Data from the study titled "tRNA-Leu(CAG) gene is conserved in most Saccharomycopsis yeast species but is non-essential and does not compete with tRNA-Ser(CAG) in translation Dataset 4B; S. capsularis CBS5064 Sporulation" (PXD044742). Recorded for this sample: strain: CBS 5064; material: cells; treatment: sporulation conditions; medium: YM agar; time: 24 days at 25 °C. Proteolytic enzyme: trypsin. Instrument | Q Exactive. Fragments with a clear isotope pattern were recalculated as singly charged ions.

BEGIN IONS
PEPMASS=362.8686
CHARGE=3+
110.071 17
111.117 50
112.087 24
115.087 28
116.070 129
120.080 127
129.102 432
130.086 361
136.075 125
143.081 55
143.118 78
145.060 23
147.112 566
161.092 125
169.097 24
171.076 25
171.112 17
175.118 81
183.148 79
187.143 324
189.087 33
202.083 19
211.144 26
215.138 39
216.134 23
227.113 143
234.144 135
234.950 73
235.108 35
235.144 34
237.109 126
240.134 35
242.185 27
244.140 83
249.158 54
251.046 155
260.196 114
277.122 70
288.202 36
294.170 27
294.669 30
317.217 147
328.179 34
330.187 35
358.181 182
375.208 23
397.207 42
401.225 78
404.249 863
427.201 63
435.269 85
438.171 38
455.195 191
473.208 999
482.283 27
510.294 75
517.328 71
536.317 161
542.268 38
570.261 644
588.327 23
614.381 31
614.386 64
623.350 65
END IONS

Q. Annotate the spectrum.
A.
m/z 147.112: y1+
m/z 260.196: y2+
m/z 317.217: y3+
m/z 404.249: y4+
m/z 517.328: y5+
m/z 614.386: y6+
m/z 244.140: b2+
m/z 358.181: b3+
m/z 473.208: b4+
m/z 237.109: b4++
m/z 570.261: b5+
m/z 129.102: y1-H2O+
m/z 130.086: y1-NH3+
m/z 242.185: y2-H2O+
m/z 227.113: b2-NH3+
m/z 455.195: b4-H2O+
m/z 277.122: b5-NH3++
m/z 330.187: a3+
m/z 542.268: a5+
m/z 143.118: int(GL-CO)
m/z 145.060: int(SG)
m/z 171.112: int(GL)
m/z 183.148: int(PI-CO)
m/z 211.144: int(PI)
m/z 112.087: immonium R-NH3

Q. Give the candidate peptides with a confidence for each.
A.
- SRNDPISGLK	99%

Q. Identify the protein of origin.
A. Pyruvate dehydrogenase E1 component subunit alpha (DASC09_014810, A0AAV5QHQ6, Saccharomycopsis crataegensis), residues 314 to 323.

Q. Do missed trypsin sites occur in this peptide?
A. No cut occurred after R2, so the count is 1.